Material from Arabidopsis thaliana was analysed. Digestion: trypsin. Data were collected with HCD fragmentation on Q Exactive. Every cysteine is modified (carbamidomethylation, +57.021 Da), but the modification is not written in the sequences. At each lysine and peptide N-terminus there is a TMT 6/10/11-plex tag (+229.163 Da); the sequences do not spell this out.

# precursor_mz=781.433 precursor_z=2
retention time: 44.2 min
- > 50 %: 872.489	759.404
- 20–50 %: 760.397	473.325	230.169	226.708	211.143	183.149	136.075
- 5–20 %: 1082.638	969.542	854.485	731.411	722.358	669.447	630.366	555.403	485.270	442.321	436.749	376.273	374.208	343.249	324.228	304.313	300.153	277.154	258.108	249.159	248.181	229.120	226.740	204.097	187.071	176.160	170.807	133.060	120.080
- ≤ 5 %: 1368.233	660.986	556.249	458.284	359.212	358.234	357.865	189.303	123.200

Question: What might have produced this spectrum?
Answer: EVTAELPIYLAN
Conf.: 0.99

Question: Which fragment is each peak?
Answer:
  133.060 y1
  136.075 imm(Y)
  183.149 internal LP-CO
  187.071 y2-NH3
  204.097 y2
  211.143 internal LP
  230.169 intact tag
  249.159 internal IY-CO
  277.154 internal IY
  300.153 y3-NH3
  324.228 internal LPI
  359.212 b1
  374.208 internal PIY
  458.284 b2
  630.366 b4
  731.411 a5
  759.404 b5
  760.397 b5 13C
  854.485 b6-H2O
  872.489 b6
  969.542 b7

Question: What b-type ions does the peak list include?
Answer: b1, b2, b4, b5, b6 and b7.

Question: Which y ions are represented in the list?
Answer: y1 and y2.

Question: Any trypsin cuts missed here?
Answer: Zero missed sites.

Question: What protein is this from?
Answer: Threonine synthase 2, chloroplastic (TS2, Q9SSP5), residues 281 to 292 (not unique: other genes encoding it, 1).